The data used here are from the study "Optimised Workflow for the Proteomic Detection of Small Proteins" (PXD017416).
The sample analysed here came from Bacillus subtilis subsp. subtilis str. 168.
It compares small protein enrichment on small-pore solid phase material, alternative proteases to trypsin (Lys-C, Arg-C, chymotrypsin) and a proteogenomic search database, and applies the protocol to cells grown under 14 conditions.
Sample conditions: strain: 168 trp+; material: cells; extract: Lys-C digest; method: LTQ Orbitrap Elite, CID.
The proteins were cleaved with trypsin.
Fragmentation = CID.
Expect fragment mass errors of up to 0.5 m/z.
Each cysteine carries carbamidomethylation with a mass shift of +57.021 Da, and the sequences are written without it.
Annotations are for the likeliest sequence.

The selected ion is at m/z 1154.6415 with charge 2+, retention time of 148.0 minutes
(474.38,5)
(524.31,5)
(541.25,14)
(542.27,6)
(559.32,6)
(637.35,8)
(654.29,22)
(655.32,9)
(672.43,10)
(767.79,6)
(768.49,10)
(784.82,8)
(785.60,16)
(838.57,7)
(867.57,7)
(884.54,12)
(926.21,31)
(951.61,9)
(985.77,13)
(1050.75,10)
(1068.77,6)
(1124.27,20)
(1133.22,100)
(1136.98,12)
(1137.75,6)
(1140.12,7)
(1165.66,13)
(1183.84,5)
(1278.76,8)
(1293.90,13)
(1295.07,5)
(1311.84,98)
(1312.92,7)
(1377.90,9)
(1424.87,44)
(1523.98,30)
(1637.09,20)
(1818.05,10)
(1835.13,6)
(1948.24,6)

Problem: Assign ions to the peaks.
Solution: {"y4": 474.38, "b5-H2O": 541.25, "b5": 559.32, "b6-H2O": 654.29, "b6-H2O 13C": 655.32, "b6": 672.43, "b7-NH3": 768.49, "b7": 785.60, "b8-NH3": 867.57, "b8": 884.54, "y16^2": 926.21, "y8": 985.77, "y19^2": 1068.77, "y11-H2O": 1293.90, "y11-H2O 13C": 1295.07, "y11": 1311.84, "y11 13C": 1312.92, "y12": 1424.87, "y13": 1523.98, "y14": 1637.09, "b16-NH3": 1818.05, "b16": 1835.13}

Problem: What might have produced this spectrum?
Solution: [Carbamyl]-EAVDTLIVIPNDRILEIVDK, probability 0.85

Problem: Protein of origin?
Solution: Cell division protein FtsZ (ftsZ, P17865), residues 156 to 175.